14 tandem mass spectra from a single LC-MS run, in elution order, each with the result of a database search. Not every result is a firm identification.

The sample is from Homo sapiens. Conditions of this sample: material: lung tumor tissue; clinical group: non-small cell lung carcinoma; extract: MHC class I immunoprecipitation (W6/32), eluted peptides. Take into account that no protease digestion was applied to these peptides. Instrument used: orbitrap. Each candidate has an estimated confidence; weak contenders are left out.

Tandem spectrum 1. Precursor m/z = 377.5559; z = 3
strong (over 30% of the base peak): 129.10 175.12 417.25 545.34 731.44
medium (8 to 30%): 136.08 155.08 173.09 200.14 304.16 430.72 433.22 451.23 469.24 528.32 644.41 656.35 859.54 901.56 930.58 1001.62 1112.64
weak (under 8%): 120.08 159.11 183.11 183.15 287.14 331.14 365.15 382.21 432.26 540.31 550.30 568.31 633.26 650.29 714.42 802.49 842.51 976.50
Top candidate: EAAKSVKLER (confidence 0.99)
Peak annotations: [(173.09, "a2+"), (175.12, "y1+"), (200.14, "internal-AK"), (287.14, "y2-NH3+"), (304.16, "y2+"), (382.21, "b4-H2O+"), (417.25, "y3+"), (469.24, "b5-H2O+"), (528.32, "y4-NH3+"), (545.34, "y4+"), (568.31, "b6-H2O+"), (644.41, "y5+"), (714.42, "b7+"), (731.44, "y6+"), (842.51, "y7-NH3+"), (859.54, "y7+"), (930.58, "y8+"), (1001.62, "y9+")]

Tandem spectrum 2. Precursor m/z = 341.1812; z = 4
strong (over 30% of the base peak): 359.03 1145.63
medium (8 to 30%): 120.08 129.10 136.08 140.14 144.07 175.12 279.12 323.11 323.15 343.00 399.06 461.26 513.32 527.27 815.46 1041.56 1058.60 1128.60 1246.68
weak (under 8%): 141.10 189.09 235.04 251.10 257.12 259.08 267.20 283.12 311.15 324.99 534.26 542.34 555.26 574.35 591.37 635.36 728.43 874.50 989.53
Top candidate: DTSSRSHIFRR (confidence 0.99)
Peak annotations: [(120.08, "Imm-F"), (175.12, "y1+"), (189.09, "a2+"), (461.26, "y3-NH3+"), (574.35, "y4-NH3+"), (591.37, "y4+"), (728.43, "y5+"), (815.46, "y6+"), (1041.56, "y8-NH3+"), (1058.60, "y8+"), (1128.60, "y9-NH3+"), (1145.63, "y9+"), (1246.68, "y10+")]

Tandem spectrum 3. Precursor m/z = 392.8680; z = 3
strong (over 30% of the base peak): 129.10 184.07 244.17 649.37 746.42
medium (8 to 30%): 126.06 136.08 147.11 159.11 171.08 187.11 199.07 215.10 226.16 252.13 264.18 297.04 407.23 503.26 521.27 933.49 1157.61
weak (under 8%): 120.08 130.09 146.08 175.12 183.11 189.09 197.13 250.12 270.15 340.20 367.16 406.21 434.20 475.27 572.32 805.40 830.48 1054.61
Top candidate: ESVDPKNYPK (confidence 0.99)
Peak annotations: [(129.10, "y1-H2O+"), (130.09, "y1-NH3+"), (136.08, "Imm-Y"), (147.11, "y1+"), (159.11, "internal-SV-CO"), (187.11, "internal-SV"), (189.09, "a2+"), (199.07, "b2-H2O+"), (215.10, "internal-VD"), (226.16, "y2-H2O+"), (244.17, "y2+"), (340.20, "internal-PKN"), (406.21, "internal-KNY"), (407.23, "y3+"), (503.26, "y4-H2O+"), (521.27, "y4+"), (649.37, "y5+"), (746.42, "y6+")]

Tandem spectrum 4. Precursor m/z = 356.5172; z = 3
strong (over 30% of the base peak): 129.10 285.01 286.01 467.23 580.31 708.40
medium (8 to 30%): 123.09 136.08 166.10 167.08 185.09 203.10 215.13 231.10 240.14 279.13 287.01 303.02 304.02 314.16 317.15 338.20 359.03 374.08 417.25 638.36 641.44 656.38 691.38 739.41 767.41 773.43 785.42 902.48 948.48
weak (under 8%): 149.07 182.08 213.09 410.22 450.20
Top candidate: TEEKIREY (confidence 0.99)
Peak annotations: [(136.08, "Imm-Y"), (182.08, "y1+"), (203.10, "a2+"), (213.09, "b2-H2O+"), (231.10, "b2+"), (410.22, "y6-H2O++"), (450.20, "y3-NH3+"), (467.23, "y3+"), (580.31, "y4+"), (691.38, "y5-NH3+"), (708.40, "y5+"), (739.41, "b6-H2O+"), (948.48, "y7-H2O+")]

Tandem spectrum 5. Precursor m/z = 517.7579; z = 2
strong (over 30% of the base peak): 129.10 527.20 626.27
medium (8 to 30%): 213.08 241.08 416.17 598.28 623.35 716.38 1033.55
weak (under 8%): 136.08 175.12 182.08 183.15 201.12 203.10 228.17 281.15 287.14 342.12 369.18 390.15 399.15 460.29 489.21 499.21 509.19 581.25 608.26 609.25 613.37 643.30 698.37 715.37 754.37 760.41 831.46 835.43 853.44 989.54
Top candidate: HCTGQVKVY (confidence 0.99)
Peak annotations: [(136.08, "Imm-Y"), (182.08, "y1+"), (213.08, "a2+"), (241.08, "b2+"), (281.15, "y2+"), (287.14, "internal-TGQ"), (342.12, "b3+"), (369.18, "b7-NH3++"), (390.15, "internal-CTGQ"), (399.15, "b4+"), (499.21, "a5+"), (509.19, "b5-H2O+"), (527.20, "b5+"), (598.28, "a6+"), (608.26, "b6-H2O+"), (609.25, "b6-NH3+"), (626.27, "b6+"), (754.37, "b7+"), (835.43, "b8-H2O+"), (853.44, "b8+")]

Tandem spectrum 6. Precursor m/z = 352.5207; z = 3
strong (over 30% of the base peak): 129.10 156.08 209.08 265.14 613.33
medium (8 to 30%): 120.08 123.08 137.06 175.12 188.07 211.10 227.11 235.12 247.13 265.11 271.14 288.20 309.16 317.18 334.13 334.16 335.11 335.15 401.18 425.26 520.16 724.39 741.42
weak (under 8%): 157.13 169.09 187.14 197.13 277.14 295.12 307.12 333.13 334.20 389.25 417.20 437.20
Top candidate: DERLTTIAH (confidence 0.90)
Peak annotations: [(156.08, "y1+"), (227.11, "y2+"), (401.18, "b3+")]

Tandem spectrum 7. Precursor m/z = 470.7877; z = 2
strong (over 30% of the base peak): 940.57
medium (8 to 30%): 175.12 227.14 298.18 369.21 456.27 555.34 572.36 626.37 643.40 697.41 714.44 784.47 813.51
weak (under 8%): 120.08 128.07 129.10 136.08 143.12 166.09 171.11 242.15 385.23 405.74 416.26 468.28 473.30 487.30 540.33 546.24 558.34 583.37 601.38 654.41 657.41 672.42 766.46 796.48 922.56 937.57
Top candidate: PSLAVAARR (confidence 0.55) or PSLVAAARR (confidence 0.20)
The peaks leave doubt about the order of one residue pair.
Peak annotations for the leading candidate: [(175.12, "y1+"), (242.15, "internal-AVA"), (298.18, "b3+"), (369.21, "b4+"), (385.23, "y3-NH3+"), (456.27, "y4-NH3+"), (468.28, "b5+"), (473.30, "y4+"), (555.34, "y5-NH3+"), (572.36, "y5+"), (626.37, "y6-NH3+"), (643.40, "y6+"), (766.46, "b8+"), (940.57, "precursor+")]

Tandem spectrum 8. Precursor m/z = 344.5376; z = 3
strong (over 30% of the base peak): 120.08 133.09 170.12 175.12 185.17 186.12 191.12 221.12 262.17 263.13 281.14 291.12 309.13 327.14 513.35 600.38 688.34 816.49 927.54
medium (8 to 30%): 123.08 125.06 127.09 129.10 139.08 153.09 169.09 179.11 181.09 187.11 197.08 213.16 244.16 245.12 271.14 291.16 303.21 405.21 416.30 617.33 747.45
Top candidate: NVAFSPLKR (confidence 0.99)
Peak annotations: [(120.08, "Imm-F"), (175.12, "y1+"), (186.12, "a2+"), (303.21, "y2+"), (416.30, "y3+"), (513.35, "y4+"), (600.38, "y5+"), (747.45, "y6+")]

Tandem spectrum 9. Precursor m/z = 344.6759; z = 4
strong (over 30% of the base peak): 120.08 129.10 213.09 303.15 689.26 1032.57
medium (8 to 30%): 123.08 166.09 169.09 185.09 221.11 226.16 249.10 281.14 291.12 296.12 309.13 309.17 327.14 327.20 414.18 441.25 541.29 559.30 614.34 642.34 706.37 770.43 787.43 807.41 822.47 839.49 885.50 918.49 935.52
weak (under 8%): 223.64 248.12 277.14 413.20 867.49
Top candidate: MPDPKTFKQHF (confidence 0.99)
Peak annotations: [(120.08, "Imm-F"), (166.09, "y1+"), (303.15, "y2+"), (327.20, "internal-PKT"), (413.20, "y3-H2O+"), (414.18, "y3-NH3+"), (541.29, "y4-H2O+"), (559.30, "y4+"), (706.37, "y5+"), (807.41, "y6+"), (918.49, "y7-NH3+"), (935.52, "y7+"), (1032.57, "y8+")]

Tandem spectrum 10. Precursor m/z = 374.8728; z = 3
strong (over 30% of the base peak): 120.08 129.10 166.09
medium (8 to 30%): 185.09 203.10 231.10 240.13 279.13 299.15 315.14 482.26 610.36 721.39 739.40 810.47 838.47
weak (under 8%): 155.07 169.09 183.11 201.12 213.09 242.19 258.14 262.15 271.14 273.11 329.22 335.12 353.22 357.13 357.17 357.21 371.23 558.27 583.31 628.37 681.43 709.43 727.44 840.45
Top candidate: TEEKLKEVF (confidence 0.75)
Peak annotations: [(120.08, "Imm-F"), (166.09, "y1+"), (203.10, "a2+"), (213.09, "b2-H2O+"), (231.10, "b2+"), (240.13, "internal-EK-H2O"), (242.19, "internal-KL"), (258.14, "internal-EK"), (353.22, "internal-EKL-H2O"), (371.23, "internal-EKL"), (583.31, "b5-H2O+"), (840.45, "b7-H2O+")]

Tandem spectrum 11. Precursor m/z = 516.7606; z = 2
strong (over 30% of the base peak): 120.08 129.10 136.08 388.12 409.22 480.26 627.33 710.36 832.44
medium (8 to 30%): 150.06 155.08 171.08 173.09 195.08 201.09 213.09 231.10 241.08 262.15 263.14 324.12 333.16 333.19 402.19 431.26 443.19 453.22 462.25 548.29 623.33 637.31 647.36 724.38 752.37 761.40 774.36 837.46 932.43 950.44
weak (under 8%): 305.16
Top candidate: EAANVRELM (confidence 0.99)
Peak annotations: [(150.06, "y1+"), (173.09, "a2+"), (201.09, "b2+"), (263.14, "y2+"), (548.29, "y4+"), (623.33, "b6-H2O+"), (647.36, "y5+"), (752.37, "b7-H2O+"), (761.40, "y6+"), (832.44, "y7+")]

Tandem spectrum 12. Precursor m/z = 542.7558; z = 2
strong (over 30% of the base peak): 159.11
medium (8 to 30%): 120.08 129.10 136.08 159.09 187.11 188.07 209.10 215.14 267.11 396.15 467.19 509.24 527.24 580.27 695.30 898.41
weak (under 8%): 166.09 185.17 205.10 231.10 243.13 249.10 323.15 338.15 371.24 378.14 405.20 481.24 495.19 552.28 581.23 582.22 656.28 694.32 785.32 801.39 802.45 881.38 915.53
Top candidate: SVIEEHANW (confidence 0.99)
Peak annotations: [(159.09, "Imm-W"), (159.11, "a2+"), (187.11, "b2+"), (205.10, "y1+"), (209.10, "internal-HA"), (215.14, "internal-IE-CO"), (243.13, "internal-IE"), (249.10, "internal-EH-H2O"), (267.11, "internal-EH"), (323.15, "internal-HAN"), (338.15, "internal-EHA"), (378.14, "internal-EEH-H2O"), (396.15, "internal-EEH"), (467.19, "internal-EEHA"), (509.24, "internal-IEEH"), (527.24, "y4+"), (656.28, "y5+"), (785.32, "y6+"), (881.38, "y7-NH3+"), (898.41, "y7+")]

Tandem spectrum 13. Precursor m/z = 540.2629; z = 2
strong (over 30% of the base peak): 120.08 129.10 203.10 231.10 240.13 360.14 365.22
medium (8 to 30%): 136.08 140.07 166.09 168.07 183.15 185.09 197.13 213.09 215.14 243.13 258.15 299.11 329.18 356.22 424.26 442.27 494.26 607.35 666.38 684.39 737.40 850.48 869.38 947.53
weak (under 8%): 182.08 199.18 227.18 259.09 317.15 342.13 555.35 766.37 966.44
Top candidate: LPCLDESRF (confidence 0.90)
Peak annotations: [(120.08, "Imm-F"), (166.09, "y1+"), (183.15, "a2+"), (766.37, "y6+"), (869.38, "y7+"), (966.44, "y8+")]

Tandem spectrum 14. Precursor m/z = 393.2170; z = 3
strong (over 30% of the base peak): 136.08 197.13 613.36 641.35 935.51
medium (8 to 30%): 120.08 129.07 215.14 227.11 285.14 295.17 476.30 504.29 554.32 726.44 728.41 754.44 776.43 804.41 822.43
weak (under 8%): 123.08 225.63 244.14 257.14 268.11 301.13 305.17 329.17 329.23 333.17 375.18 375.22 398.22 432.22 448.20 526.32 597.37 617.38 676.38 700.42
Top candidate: EISRIFHYI (confidence 0.90)
Peak annotations: [(120.08, "Imm-F"), (136.08, "Imm-Y"), (215.14, "a2+"), (295.17, "y2+"), (398.22, "internal-IFH"), (432.22, "y3+"), (448.20, "internal-FHY"), (504.29, "internal-SRIF"), (554.32, "internal-RIFH"), (728.41, "b6-H2O+"), (935.51, "y7+")]